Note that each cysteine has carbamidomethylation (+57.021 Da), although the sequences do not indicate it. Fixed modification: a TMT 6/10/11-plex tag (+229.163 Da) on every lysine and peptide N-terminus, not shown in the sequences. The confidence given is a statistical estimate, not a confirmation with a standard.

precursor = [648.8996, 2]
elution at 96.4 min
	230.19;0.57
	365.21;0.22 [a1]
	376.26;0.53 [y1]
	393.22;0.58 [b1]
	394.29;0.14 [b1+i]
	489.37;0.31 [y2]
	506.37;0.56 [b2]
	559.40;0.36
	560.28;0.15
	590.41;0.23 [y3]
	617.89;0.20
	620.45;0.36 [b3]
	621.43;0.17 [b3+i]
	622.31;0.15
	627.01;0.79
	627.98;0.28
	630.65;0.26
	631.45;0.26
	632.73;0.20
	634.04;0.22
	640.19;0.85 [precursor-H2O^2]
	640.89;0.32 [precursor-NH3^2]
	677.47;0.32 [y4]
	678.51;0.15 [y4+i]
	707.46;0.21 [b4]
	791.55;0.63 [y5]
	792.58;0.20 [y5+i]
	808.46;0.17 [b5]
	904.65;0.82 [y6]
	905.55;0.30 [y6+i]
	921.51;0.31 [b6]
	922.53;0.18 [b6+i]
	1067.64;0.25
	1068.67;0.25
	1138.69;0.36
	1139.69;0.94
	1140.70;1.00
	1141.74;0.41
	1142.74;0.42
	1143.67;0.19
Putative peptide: YLNSTLK
Reliability: almost certain
Chemical formula: C54[13C]8H103N11[15N]2O16; Calculated mass: 1295.7855 Da; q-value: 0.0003; Species: Homo sapiens; Measured neutral mass: 1295.785 Da; Order not fixed by the main ion series: none

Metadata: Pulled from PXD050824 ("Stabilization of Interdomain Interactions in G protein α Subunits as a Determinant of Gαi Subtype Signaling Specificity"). Species sampled: Homo sapiens. Cleavage enzyme: trypsin. Measured on Orbitrap Fusion (CID). MS2 resolution: low (0.5 m/z tolerance).